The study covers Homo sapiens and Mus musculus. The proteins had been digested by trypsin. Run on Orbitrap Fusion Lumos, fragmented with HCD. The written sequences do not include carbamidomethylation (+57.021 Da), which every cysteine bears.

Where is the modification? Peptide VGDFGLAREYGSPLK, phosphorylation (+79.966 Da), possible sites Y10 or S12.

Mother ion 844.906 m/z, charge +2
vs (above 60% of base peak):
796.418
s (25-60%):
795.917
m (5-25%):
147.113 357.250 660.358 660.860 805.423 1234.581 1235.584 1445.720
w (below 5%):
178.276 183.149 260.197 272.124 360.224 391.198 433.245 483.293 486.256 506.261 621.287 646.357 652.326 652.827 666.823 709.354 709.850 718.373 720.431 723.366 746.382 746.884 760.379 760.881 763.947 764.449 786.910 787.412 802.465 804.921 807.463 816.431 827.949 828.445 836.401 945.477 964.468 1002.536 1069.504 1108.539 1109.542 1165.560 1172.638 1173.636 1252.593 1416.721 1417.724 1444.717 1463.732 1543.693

The modified residue is S12: VGDFGLAREYGS(+79.97)PLK. Take b10 at 1108.539 and b11 at 1165.560: this evidence fits S12 and not Y10.

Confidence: 0.99
Peak annotations:
147.11 y1
260.20 y2
357.25 y3
709.35 y12 2+
272.12 b3
816.43 b8
945.48 b9
1108.54 b10
1165.56 b11
483.29 y5-H3PO4
646.36 y6-H3PO4
1002.54 y9-H3PO4
1172.64 y11-H3PO4
1252.59 y11-H2O
660.36 y12-H3PO4 2+
746.38 y14-H3PO4 2+
1234.58 b12-H3PO4
1444.72 b14-H3PO4
795.92 precursor-H3PO4 2+
836.40 precursor-NH3 2+
709.85 y12 2+ M+1
1109.54 b10 M+1
1173.64 y11-H3PO4 M+1